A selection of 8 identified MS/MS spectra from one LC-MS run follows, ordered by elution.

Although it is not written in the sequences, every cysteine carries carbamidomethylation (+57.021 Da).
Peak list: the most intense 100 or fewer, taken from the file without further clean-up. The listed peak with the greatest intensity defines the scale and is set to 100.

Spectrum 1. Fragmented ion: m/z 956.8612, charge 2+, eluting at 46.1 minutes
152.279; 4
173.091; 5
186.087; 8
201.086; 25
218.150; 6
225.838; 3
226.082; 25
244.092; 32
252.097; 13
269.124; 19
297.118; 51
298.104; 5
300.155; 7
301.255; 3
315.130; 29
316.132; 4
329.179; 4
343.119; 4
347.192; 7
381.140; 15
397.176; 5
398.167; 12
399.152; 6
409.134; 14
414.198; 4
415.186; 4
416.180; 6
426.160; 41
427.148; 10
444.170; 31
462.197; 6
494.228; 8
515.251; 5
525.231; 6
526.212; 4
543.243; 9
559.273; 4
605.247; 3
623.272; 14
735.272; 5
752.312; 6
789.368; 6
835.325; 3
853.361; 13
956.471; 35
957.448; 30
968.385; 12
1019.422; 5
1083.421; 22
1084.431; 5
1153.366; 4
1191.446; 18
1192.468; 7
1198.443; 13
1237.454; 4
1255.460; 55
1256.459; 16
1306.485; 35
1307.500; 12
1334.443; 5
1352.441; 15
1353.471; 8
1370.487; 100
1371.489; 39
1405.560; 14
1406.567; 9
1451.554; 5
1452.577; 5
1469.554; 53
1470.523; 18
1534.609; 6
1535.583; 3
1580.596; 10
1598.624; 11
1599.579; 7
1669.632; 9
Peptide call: ENAEVDGDDDTEEM(+15.99)EAK (prob. 99%)
Identified fragments: 218.150 y2, 347.192 y3, 494.228 y4, 623.272 y5, 752.312 y6, 853.361 y7, 968.385 y8, 1083.421 y9, 1198.443 y10, 1255.460 y11, 1370.487 y12, 1469.554 y13, 735.272 y13++, 1669.632 y15, 835.325 y15++, 244.092 b2, 315.130 b3, 444.170 b4, 543.243 b5, 329.179 y3-H2O, 559.273 y5-CH4SO, 1019.422 y9-CH4SO, 1237.454 y11-H2O, 1306.485 y12-CH4SO, 1353.471 y12-NH3, 1405.560 y13-CH4SO, 1451.554 y13-H2O, 1534.609 y14-CH4SO, 1580.596 y14-H2O, 226.082 b2-H2O, 297.118 b3-H2O, 298.104 b3-NH3, 426.160 b4-H2O, 427.148 b4-NH3, 525.231 b5-H2O, 526.212 b5-NH3, 416.180 a4, 173.091 internal AE-CO, 186.087 internal NA, 201.086 internal AE, 300.155 internal AEV, 414.198 internal NAEV, 316.132 b3 iso1, 1084.431 y9 iso1, 1256.459 y11 iso1, 1371.489 y12 iso1, 1406.567 y13-CH4SO iso1

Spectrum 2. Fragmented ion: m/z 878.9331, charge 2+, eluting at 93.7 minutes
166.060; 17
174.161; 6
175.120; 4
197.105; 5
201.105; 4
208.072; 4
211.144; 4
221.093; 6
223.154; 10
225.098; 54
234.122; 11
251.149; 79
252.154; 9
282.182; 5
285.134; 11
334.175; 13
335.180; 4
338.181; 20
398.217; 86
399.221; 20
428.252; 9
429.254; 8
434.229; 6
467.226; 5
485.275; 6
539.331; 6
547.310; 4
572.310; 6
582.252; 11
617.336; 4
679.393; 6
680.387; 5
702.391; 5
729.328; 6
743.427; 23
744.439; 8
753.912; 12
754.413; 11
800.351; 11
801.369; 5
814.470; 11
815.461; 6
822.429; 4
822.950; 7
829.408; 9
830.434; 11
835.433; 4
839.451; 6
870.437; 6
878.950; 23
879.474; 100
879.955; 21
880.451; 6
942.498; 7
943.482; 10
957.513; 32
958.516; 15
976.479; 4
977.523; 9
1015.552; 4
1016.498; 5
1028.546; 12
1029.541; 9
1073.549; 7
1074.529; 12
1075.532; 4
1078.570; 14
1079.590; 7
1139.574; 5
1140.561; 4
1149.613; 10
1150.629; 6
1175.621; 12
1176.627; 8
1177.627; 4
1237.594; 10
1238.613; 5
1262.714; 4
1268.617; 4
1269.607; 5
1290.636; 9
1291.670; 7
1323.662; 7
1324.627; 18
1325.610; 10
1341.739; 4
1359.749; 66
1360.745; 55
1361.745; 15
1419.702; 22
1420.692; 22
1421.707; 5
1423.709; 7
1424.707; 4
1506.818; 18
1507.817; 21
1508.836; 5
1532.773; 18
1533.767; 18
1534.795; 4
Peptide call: SHIEDFAPEVAWVTR (prob. 99%)
Identified fragments: 175.120 y1, 957.513 y8, 1028.546 y9, 1175.621 y10, 1290.636 y11, 1419.702 y12, 1532.773 y13, 835.433 y14++, 225.098 b2, 338.181 b3, 467.226 b4, 582.252 b5, 729.328 b6, 800.351 b7, 197.105 a2, 870.437 parent-NH3++, 958.516 y8 iso1, 1029.541 y9 iso1, 1176.627 y10 iso1, 1177.627 y10 iso2, 1533.767 y13 iso1
Looks chimeric with: IHFPLATYAPVISAEK (2+, m/z 878.98): 251.149 b2, 398.217 b3, 547.310 y5, 679.393 b6, 743.427 y7, 814.470 y8, 977.523 y9, 1078.570 y10, 1149.613 y11, 1359.749 y13, 1506.818 y14

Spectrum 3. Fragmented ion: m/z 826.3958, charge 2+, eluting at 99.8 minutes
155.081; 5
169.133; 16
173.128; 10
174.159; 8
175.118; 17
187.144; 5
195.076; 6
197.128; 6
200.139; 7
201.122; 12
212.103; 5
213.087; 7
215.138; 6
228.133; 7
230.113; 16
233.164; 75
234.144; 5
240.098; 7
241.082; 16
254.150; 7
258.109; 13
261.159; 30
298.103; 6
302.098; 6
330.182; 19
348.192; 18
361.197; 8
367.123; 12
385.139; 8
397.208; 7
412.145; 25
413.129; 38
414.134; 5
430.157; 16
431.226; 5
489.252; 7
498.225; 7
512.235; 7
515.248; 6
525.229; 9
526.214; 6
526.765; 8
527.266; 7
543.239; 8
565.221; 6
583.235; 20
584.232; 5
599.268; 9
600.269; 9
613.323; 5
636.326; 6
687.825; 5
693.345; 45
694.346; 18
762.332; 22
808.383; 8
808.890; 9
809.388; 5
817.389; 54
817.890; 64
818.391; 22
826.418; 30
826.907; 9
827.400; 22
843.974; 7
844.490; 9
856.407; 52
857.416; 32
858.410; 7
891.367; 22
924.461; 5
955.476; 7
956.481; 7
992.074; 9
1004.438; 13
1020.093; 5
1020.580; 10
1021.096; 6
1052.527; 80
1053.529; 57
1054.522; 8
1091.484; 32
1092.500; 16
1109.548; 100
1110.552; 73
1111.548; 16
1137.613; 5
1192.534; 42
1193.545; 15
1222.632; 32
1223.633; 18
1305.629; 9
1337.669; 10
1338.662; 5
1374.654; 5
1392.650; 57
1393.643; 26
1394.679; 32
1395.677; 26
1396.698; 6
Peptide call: QEGDLGPVYGFQWR (prob. 99%)
Identified fragments: 175.118 y1, 361.197 y2, 489.252 y3, 636.326 y4, 693.345 y5, 856.407 y6, 955.476 y7, 1052.527 y8, 526.765 y8++, 1109.548 y9, 1222.632 y10, 1337.669 y11, 1394.679 y12, 258.109 b2, 430.157 b4, 543.239 b5, 240.098 b2-H2O, 241.082 b2-NH3, 298.103 b3-NH3, 412.145 b4-H2O, 413.129 b4-NH3, 525.229 b5-H2O, 526.214 b5-NH3, 583.235 b6-NH3, 230.113 a2, 515.248 a5, 817.389 parent-H2O++, 155.081 internal GP, 169.133 internal PV-CO, 197.128 internal PV, 254.150 internal GPV, 302.098 internal EGD, 414.134 b4-NH3 iso1, 527.266 y8++ iso1, 694.346 y5 iso1, 817.890 parent-H2O++ iso1, 818.391 parent-H2O++ iso2, 857.416 y6 iso1, 956.481 y7 iso1, 1053.529 y8 iso1, 1110.552 y9 iso1, 1111.548 y9 iso2, 1223.633 y10 iso1, 1338.662 y11 iso1, 1395.677 y12 iso1
Looks chimeric with: FISLTSLEYSDYSK (2+, m/z 826.90): 234.144 y2, 261.159 b2, 348.192 b3, 397.208 y3, 512.235 y4, 599.268 y5, 762.332 y6, 891.367 y7, 1091.484 y9, 1192.534 y10, 1392.650 y12

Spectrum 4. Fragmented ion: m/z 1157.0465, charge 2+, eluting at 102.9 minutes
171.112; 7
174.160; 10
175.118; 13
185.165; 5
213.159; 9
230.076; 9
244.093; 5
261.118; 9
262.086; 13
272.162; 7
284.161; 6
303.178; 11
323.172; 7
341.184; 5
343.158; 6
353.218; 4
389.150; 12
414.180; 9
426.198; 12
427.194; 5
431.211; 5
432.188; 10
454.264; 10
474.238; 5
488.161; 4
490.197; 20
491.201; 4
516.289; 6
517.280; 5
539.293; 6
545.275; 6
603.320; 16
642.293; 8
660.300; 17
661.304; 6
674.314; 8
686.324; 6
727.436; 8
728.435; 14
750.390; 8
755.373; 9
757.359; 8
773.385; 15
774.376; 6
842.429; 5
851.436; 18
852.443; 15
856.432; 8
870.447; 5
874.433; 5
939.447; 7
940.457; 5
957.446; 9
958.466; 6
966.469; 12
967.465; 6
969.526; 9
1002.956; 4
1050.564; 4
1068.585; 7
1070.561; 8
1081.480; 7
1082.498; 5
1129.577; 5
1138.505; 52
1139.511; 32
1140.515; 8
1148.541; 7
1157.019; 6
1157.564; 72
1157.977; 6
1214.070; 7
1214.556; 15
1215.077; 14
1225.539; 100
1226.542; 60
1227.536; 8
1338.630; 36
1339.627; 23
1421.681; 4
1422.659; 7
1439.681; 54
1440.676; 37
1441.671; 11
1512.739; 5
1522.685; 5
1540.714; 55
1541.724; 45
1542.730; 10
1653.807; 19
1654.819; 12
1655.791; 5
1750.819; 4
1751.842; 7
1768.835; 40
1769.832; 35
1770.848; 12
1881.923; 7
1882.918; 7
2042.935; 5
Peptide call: AVTCIDLTTLSGDDTFSNVQR (prob. 99%)
Identified fragments: 175.118 y1, 303.178 y2, 516.289 y4, 603.320 y5, 750.390 y6, 851.436 y7, 966.469 y8, 1081.480 y9, 1138.505 y10, 1225.539 y11, 1338.630 y12, 1439.681 y13, 1540.714 y14, 1653.807 y15, 1768.835 y16, 1881.923 y17, 171.112 b2, 272.162 b3, 432.188 b4, 545.275 b5, 660.300 b6, 773.385 b7, 874.433 b8, 1421.681 y13-H2O, 1422.659 y13-NH3, 1750.819 y16-H2O, 414.180 b4-H2O, 642.293 b6-H2O, 755.373 b7-H2O, 856.432 b8-H2O, 1070.561 b10-H2O, 517.280 a5, 1148.541 parent-NH3++, 262.086 internal TC, 389.150 internal CID, 431.211 internal DLTT, 474.238 internal VTCI, 490.197 internal TCID, 491.201 internal TCID iso1, 661.304 b6 iso1, 852.443 y7 iso1, 967.465 y8 iso1, 1139.511 y10 iso1, 1140.515 y10 iso2, 1226.542 y11 iso1, 1227.536 y11 iso2, 1339.627 y12 iso1, 1440.676 y13 iso1, 1441.671 y13 iso2, 1541.724 y14 iso1, 1542.730 y14 iso2, 1654.819 y15 iso1, 1769.832 y16 iso1, 1770.848 y16 iso2, 1882.918 y17 iso1

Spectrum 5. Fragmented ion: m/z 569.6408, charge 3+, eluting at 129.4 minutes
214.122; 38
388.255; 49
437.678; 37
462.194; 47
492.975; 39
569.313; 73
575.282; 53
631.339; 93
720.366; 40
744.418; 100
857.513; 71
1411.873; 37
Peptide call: ITSCIFQLLQDAGIK (prob. 90%)
Identified fragments: 388.255 y4, 631.339 y6, 744.418 y7, 857.513 y8, 462.194 b4, 575.282 b5

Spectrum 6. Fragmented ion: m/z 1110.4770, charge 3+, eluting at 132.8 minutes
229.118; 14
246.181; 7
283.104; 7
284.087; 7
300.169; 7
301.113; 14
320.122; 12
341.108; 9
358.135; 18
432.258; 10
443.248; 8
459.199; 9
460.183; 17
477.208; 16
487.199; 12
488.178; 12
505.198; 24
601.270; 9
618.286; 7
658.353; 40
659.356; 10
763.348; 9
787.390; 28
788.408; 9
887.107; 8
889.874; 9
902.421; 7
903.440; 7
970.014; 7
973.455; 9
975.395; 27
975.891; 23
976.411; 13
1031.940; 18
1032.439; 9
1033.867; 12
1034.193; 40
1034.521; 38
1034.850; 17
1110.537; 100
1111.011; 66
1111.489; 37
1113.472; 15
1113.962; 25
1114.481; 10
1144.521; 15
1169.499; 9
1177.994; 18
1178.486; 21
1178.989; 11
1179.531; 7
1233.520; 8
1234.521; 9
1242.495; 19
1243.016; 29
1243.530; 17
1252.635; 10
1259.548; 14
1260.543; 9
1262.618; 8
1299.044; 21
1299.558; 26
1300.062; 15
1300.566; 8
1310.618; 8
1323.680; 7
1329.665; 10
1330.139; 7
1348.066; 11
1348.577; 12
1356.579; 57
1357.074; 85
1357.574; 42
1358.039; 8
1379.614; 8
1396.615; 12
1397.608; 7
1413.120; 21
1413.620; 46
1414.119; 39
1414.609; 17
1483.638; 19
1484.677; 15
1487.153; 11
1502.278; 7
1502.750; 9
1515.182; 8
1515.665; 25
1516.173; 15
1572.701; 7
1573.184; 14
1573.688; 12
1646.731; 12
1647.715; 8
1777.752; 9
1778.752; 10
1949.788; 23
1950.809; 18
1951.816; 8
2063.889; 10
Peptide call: NADGFIDLEEYIGDMYSHDGNADEPEWVK (prob. 99%)
Identified fragments: 246.181 y2, 432.258 y3, 658.353 y5, 787.390 y6, 902.421 y7, 973.455 y8, 1144.521 y10, 1259.548 y11, 1396.615 y12, 1483.638 y13, 1646.731 y14, 1777.752 y15, 1949.788 y17, 975.395 y17++, 1031.940 y18++, 1113.472 y19++, 1177.994 y20++, 1242.495 y21++, 1299.044 y22++, 1356.579 y23++, 1413.120 y24++, 1515.182 y26++, 1572.701 y27++, 301.113 b3, 358.135 b4, 505.198 b5, 618.286 b6, 1379.614 y12-NH3, 1169.499 y20-NH3++, 1233.520 y21-H2O++, 1348.066 y23-NH3++, 283.104 b3-H2O, 284.087 b3-NH3, 341.108 b4-NH3, 487.199 b5-H2O, 488.178 b5-NH3, 601.270 b6-NH3, 477.208 a5, 229.118 internal ID, 320.122 internal DGF, 659.356 y5 iso1, 975.891 y17++ iso1, 1032.439 y18++ iso1, 1178.486 y20++ iso1, 1178.989 y20++ iso2, 1260.543 y11 iso1, 1348.577 y23-NH3++ iso1, 1357.074 y23++ iso1, 1357.574 y23++ iso2, 1397.608 y12 iso1, 1413.620 y24++ iso1, 1414.119 y24++ iso2, 1414.609 y24++ iso3, 1778.752 y15 iso1

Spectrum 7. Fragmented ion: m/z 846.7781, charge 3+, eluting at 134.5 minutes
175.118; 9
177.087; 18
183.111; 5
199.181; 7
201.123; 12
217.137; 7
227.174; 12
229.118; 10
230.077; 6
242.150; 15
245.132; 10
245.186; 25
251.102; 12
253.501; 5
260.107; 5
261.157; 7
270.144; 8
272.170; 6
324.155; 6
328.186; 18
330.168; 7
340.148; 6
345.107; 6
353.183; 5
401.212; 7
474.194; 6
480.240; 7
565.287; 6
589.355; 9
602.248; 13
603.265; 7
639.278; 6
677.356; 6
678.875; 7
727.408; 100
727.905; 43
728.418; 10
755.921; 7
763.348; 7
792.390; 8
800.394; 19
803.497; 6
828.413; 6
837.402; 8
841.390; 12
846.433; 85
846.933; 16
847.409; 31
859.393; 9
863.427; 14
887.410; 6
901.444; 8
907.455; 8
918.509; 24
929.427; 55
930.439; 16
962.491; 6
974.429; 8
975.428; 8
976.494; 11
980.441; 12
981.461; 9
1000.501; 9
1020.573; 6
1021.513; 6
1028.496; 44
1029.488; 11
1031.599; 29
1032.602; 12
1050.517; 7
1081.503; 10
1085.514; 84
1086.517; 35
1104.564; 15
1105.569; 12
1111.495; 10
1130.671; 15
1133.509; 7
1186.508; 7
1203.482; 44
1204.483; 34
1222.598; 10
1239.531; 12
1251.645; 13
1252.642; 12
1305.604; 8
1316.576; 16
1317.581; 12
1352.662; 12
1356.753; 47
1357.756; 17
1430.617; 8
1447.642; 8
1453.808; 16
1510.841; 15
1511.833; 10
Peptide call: ATGRDEGLEVGPPEVLDTLSELLK (prob. 90%)
Identified fragments: 589.355 y5, 803.497 y7, 918.509 y8, 1031.599 y9, 1130.671 y10, 1356.753 y12, 678.875 y12++, 1453.808 y13, 727.408 y13++, 1510.841 y14, 755.921 y14++, 800.394 b8, 929.427 b9, 1028.496 b10, 1085.514 b11, 1000.501 a10, 183.111 internal LS-H2O, 199.181 internal LL-CO, 201.123 internal LS, 227.174 internal LL, 229.118 internal EV, 324.155 internal PPE, 328.186 internal VLD, 727.905 y13++ iso1, 930.439 b9 iso1, 1032.602 y9 iso1, 1086.517 b11 iso1, 1357.756 y12 iso1, 1511.833 y14 iso1

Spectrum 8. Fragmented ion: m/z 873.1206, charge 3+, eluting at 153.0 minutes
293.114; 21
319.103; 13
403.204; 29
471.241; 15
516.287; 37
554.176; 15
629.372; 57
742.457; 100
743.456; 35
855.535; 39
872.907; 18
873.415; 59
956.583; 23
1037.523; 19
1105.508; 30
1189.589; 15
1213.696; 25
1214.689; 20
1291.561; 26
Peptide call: YESPASDLLEWIEQTIIILNNR (prob. 90%)
Identified fragments: 403.204 y3, 516.287 y4, 629.372 y5, 742.457 y6, 855.535 y7, 956.583 y8, 1213.696 y10, 293.114 b2, 1105.508 b10, 1291.561 b11, 471.241 internal DLLE, 743.456 y6 iso1, 1214.689 y10 iso1

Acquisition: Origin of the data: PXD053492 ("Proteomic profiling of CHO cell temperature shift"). The material is from Cricetulus griseus. Sample conditions: strain: CHO-K1 (monoclonal antibody producing); material: cells; medium: SFM-II; treatment: temperature shift to 31 °C. The protease here was trypsin. MS/MS on Orbitrap Eclipse, fragmentation by HCD.